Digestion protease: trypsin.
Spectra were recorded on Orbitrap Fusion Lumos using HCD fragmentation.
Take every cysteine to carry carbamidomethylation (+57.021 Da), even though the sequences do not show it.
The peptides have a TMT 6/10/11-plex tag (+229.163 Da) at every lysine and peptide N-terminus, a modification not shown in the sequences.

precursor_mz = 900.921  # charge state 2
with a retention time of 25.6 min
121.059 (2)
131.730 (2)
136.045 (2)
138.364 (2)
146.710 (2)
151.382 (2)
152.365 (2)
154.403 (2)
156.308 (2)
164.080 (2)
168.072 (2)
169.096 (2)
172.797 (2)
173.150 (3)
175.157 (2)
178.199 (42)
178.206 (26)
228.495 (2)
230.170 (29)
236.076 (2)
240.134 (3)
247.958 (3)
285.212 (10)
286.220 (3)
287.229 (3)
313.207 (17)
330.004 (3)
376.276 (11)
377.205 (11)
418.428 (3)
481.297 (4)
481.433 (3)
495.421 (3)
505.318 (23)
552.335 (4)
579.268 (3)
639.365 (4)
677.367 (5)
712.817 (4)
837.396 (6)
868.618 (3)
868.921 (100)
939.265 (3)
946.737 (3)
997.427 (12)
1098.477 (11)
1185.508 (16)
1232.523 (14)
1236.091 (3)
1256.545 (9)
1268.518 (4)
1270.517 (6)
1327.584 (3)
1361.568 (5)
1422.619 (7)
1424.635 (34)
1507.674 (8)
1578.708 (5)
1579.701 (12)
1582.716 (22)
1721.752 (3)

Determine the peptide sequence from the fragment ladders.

The precursor at m/z 900.921, charge 2+, has a neutral mass of 1799.827 Da.

Series: y; read from: C-terminus; start: water plus a proton (19.018):
y1 376.276: +357.258 = K(+229.16)
y2 505.318: +129.042 = E
y4 677.367: +172.049 = a gap, perhaps D + G
y5 837.396: +160.029 = C(+57.02)
y6 997.427: +160.031 = C(+57.02)
y7 1098.477: +101.050 = T
y8 1185.508: +87.031 = S
y9 1256.545: +71.037 = A
y10 1327.584: +71.039 = A
y11 1424.635: +97.051 = P
From the final y ion to the whole peptide (MH+): 376.20 = M(+15.99) with the terminal +229.16

Combined: M[+15.9949]PAASTCC[172.049]EK. These steps give only the mass of each gap.

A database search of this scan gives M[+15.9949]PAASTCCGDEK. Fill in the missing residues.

172.049: GD, 172.048 by calculation
Whole peptide: calculated 1799.826 Da, measured 1799.827.

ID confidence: confident
Assigned peaks:
* 376.276 = y1
* 505.318 = y2
* 677.367 = y4
* 837.396 = y5
* 997.427 = y6
* 1098.477 = y7
* 1185.508 = y8
* 1256.545 = y9
* 1327.584 = y10
* 1424.635 = y11
* 712.817 = y11++
* 377.205 = b1
* 481.297 = b3-CH4SO
* 552.335 = b4-CH4SO
* 639.365 = b5-CH4SO
* 1232.523 = b10-CH4SO
* 1361.568 = b11-CH4SO
* 868.921 = precursor-CH4SO++
* 240.134 = int. PAA
* 230.170 = intact tag